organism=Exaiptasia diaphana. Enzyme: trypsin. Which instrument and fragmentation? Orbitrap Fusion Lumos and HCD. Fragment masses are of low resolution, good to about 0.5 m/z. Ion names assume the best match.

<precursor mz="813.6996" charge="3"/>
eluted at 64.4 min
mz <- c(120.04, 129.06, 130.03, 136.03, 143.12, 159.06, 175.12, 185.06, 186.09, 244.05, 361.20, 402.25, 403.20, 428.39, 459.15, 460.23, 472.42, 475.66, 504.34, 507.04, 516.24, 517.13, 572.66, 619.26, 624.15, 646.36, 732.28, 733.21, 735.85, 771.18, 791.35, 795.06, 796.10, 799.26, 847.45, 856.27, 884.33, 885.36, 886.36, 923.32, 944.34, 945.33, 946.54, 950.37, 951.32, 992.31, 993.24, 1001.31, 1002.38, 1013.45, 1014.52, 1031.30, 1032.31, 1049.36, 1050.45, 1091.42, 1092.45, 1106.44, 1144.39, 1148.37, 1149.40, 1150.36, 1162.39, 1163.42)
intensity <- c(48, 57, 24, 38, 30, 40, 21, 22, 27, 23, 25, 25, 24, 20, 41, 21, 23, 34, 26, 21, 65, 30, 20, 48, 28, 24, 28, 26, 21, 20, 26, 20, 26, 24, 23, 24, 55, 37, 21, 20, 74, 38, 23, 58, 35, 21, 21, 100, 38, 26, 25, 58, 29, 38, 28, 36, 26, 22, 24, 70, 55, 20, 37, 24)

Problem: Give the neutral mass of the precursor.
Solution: 2438.077 Da = 3 × (m/z − 1.00728).

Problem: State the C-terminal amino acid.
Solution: Lysine (K)

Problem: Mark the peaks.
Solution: y10 at 1001.31, y9 at 944.34, y11 at 1148.37, b9^2 at 516.24, b9 at 1031.30, y1-H2O at 129.06, y11 M+1 at 1149.40, b8 at 884.33, imm. F at 120.04, y6 at 619.26, y5 at 459.15, imm. Y at 136.03, y9 M+1 at 945.33, y10 M+1 at 1002.38, b8 M+1 at 885.36, b9 M+1 at 1032.31, y7 at 732.28, b6 at 624.15, b7^2 at 361.20, y4 at 402.25, b11^2 at 646.36, a8 at 856.27, b10 at 1144.39, y8 at 847.45, y20^2 at 1106.44, b10^2 at 572.66

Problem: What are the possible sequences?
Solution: NLHGDSPYM(+15.99)IM(+15.99)FGPDIC(+57.02)GPGTK
Confidence: 99%
Competing matches: n/a

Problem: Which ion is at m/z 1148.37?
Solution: m/z 1148.37 = y11; the last 11 residues (FGPDICGPGTK), charge 1+.